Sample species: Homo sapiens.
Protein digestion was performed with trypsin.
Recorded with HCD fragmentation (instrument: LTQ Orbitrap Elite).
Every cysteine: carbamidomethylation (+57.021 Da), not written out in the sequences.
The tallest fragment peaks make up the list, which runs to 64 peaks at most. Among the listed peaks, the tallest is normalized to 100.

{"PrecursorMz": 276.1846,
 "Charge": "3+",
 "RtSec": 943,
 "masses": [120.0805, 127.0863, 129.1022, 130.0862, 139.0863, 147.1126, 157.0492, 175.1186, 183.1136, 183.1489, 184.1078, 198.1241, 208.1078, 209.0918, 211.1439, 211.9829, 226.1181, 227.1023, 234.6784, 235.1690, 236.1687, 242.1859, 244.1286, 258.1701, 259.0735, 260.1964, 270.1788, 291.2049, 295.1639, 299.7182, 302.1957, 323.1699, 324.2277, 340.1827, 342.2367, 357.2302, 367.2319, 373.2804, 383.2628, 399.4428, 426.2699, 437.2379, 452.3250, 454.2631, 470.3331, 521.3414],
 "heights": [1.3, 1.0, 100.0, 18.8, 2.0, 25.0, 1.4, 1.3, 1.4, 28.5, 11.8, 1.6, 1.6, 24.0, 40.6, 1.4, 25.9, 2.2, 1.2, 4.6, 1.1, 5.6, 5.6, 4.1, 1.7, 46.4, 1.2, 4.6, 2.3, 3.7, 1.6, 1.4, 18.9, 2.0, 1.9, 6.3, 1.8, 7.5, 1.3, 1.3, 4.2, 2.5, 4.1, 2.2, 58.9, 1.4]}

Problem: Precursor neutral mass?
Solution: 825.532 Da; that is (m/z − 1.00728) times 3.

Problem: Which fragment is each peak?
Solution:
- 147.1126: y1 +K
- 260.1964: y2 +L
- 373.2804: y3 +I
- 470.3331: y4 +P
- 299.7182: y5²⁺ +K
- 357.2302: y6²⁺ +D
- 454.2631: b4
- 129.1022: y1-H2O
- 130.0862: y1-NH3
- 242.1859: y2-H2O
- 452.3250: y4-H2O
- 291.2049: y5-NH3²⁺
- 340.1827: b3-NH3
- 437.2379: b4-NH3
- 426.2699: a4
- 270.1788: precursor-H2O³⁺
- 324.2277: internal PIL

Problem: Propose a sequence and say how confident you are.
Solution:
1. IDKPILK, good

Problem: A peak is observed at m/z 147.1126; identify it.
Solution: The signal at m/z 147.1126 is annotated y1: the last residue (K), charge 1+.